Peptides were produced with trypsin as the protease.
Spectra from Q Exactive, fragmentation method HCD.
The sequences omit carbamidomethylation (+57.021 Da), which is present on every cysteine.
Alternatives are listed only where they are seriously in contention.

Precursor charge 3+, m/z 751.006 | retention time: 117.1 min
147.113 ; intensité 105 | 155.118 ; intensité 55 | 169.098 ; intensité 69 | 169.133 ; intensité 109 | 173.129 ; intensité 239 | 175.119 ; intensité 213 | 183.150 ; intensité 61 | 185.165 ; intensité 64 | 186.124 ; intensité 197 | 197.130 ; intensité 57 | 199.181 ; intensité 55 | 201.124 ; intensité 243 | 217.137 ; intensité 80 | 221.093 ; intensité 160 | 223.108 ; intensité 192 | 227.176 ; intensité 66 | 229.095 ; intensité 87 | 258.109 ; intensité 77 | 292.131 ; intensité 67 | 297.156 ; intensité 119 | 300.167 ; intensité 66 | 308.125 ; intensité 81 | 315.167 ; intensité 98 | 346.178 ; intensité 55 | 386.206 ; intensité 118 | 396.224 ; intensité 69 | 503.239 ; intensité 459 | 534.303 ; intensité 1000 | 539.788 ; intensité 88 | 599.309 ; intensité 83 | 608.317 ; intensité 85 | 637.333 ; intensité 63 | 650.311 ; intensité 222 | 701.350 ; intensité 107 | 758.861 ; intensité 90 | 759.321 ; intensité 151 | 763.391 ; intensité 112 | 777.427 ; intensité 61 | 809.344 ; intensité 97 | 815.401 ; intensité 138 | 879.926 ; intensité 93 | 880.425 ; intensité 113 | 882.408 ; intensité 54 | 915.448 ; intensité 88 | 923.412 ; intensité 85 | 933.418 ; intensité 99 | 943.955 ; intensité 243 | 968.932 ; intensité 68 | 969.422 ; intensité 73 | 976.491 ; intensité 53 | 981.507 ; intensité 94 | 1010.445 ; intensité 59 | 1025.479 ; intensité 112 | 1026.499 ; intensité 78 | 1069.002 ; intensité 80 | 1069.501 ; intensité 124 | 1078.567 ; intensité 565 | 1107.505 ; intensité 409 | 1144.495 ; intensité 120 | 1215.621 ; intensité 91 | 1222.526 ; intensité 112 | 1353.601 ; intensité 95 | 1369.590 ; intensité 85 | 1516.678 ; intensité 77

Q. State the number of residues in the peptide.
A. It contains 19 residues.

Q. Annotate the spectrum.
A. 175.12 = y1, 503.24 = y4, 650.31 = y5, 763.39 = y6, 923.41 = y7, 1010.45 = y8, 1107.51 = y9, 1222.53 = y10, 1369.59 = y11, 933.42 = y15 2+, 968.93 = y16 2+, 186.12 = b2, 315.17 = b3, 386.21 = b4, 882.41 = b8, 1144.50 = b10, 169.10 = b2-NH3, 297.16 = b3-H2O

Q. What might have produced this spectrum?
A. GKEAPFN(+0.98)HFDPSCLFPACR
Probability: 0.95
Not ruled out: -

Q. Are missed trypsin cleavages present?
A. Missed cleavages: 1; C-terminal to K2.